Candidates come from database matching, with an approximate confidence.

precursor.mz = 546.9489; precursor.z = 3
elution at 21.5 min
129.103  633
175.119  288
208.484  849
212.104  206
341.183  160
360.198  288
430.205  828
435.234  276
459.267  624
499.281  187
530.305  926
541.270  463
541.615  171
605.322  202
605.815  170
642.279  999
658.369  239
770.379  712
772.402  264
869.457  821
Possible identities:
1. [+57.0215]-TRDPDKPNQAVANR - 70%
2. TRD[+57.0215]PDKPNQAVANR - 5%
The site of the modification is ambiguous.
Assigned peaks, taking the likeliest candidate: 175.119 -> y1 | 360.198 -> y3 | 459.267 -> y4 | 530.305 -> y5 | 658.369 -> y6 | 772.402 -> y7 | 869.457 -> y8 | 435.234 -> y8(2+) | 499.281 -> y9(2+) | 605.322 -> y11(2+) | 430.205 -> b3 | 642.279 -> b5 | 770.379 -> b6 | 541.270 -> parent-NH3(3+) | 212.104 -> int(PN) | 341.183 -> int(PDK)

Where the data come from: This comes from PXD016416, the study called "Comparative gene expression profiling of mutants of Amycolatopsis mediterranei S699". Organism of origin: Amycolatopsis mediterranei S699. Sample details: material: cells. Cleaved with trypsin. For these measurements the instrument was Q Exactive.